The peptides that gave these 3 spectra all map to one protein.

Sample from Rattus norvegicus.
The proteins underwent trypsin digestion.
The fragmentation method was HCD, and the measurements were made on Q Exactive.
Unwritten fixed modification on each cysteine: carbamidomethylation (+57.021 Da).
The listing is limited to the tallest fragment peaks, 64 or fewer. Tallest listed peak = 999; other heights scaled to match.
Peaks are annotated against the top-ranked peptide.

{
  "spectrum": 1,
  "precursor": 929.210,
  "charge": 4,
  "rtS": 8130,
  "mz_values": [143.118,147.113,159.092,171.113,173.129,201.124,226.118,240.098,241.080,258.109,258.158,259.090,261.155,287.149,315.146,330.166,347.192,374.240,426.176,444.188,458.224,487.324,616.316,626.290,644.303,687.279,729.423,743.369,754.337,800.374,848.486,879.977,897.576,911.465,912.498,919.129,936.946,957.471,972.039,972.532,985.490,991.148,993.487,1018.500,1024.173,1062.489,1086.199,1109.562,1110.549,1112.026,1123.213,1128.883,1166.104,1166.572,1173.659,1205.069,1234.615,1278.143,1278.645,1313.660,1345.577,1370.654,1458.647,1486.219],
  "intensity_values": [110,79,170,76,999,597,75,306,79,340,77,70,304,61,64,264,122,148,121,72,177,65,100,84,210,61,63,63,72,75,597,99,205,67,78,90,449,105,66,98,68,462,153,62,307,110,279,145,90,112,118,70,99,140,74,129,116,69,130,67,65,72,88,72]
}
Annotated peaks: 147.113 [y1]; 261.155 [y2]; 374.240 [y3]; 487.324 [y4]; 848.486 [y7]; 1173.659 [y10]; 879.977 [y16++]; 972.039 [y18++]; 1109.562 [y20++]; 1166.104 [y21++]; 1234.615 [y22++]; 1278.143 [y23++]; 1313.660 [y24++]; 919.129 [y25+++]; 957.471 [y26+++]; 1486.219 [y27++]; 991.148 [y27+++]; 1024.173 [y28+++]; 1086.199 [y29+++]; 1128.883 [y30+++]; 201.124 [b2]; 330.166 [b3]; 458.224 [b4]; 644.303 [b5]; 743.369 [b6]; 626.290 [b5-H2O]; 173.129 [a2]; 240.098 [internal-EQ-H2O]; 258.109 [internal-EQ]; 287.149 [internal-QW-CO]; 315.146 [internal-QW]; 426.176 [internal-EQW-H2O]; 444.188 [internal-EQW]; 159.092 [imm. W]; 1278.645 [y23++ isotope]
Best candidate: SLEQWVTDEASHLCDALTAEAGRPLDPYTLLNK, probability 99%

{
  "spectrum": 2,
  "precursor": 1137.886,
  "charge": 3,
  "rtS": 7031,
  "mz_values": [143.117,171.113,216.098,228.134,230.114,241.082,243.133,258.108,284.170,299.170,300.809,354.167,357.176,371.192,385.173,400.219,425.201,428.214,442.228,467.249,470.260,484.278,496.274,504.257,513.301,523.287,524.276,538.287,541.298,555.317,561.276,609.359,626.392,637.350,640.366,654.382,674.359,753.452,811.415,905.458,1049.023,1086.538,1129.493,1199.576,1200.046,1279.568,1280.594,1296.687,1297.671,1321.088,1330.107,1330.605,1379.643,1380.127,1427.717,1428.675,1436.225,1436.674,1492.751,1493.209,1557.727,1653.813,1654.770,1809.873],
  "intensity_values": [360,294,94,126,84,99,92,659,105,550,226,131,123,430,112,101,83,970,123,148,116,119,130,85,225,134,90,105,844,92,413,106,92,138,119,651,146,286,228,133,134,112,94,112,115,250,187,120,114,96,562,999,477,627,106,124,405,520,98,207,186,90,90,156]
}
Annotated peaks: 284.170 [y2]; 504.257 [y4]; 561.276 [y5]; 674.359 [y6]; 811.415 [y7]; 1086.538 [y9]; 1296.687 [y11]; 1427.717 [y12]; 1653.813 [y14]; 905.458 [y15++]; 1049.023 [y18++]; 1199.576 [y21++]; 1279.568 [y22++]; 1330.107 [y23++]; 1379.643 [y24++]; 1492.751 [y26++]; 171.113 [b2]; 299.170 [b3]; 428.214 [b4]; 541.298 [b5]; 654.382 [b6]; 753.452 [b7]; 1321.088 [y23-H2O++]; 523.287 [b5-H2O]; 524.276 [b5-NH3]; 637.350 [b6-NH3]; 143.117 [a2]; 400.219 [a4]; 513.301 [a5]; 626.392 [a6]; 228.134 [internal-VQ]; 230.114 [internal-QE-CO]; 243.133 [internal-EL]; 258.108 [internal-QE]; 357.176 [internal-VQE]; 371.192 [internal-QEL]; 470.260 [internal-VQEL]; 484.278 [internal-QELL]; 1330.605 [y23++ isotope]
Best candidate: AVQELLVTCGEDTADRPEMPIFQHIGYGHK, probability 99%

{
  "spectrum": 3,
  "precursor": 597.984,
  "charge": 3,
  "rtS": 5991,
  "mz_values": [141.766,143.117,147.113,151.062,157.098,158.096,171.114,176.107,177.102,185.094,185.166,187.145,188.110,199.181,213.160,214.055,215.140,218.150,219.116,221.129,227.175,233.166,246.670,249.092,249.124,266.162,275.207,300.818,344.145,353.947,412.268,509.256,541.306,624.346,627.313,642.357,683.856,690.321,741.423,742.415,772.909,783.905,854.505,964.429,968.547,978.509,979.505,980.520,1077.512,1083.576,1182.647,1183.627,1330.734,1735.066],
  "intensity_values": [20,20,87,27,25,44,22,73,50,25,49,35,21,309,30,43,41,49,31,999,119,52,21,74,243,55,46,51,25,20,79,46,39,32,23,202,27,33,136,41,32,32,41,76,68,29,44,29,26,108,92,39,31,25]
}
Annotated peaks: 147.113 [y1]; 275.207 [y2]; 412.268 [y3]; 541.306 [y4]; 642.357 [y5]; 741.423 [y6]; 854.505 [y7]; 968.547 [y8]; 1083.576 [y9]; 1182.647 [y10]; 249.124 [b2]; 624.346 [y5-H2O]; 221.129 [a2]; 185.166 [internal-LV-CO]; 187.145 [internal-LT-CO]; 213.160 [internal-LV]; 215.140 [internal-LT]; 249.092 [internal-TM[Oxidation]]; 266.162 [internal-HK]
Best candidate: TFLTM[Oxidation]VDNLVTEHKK, probability 99%

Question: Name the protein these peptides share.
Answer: Cytochrome P450 2D3 (Cyp2d3, P12938).

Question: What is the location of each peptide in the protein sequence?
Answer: AVQELLVTCGEDTADRPEMPIFQHIGYGHK (89-118), SLEQWVTDEASHLCDALTAEAGRPLDPYTLLNK (151-183), TFLTMVDNLVTEHKK (249-263).

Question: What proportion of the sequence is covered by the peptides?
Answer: The peptides cover 78 of the 500 residues, i.e. 16%.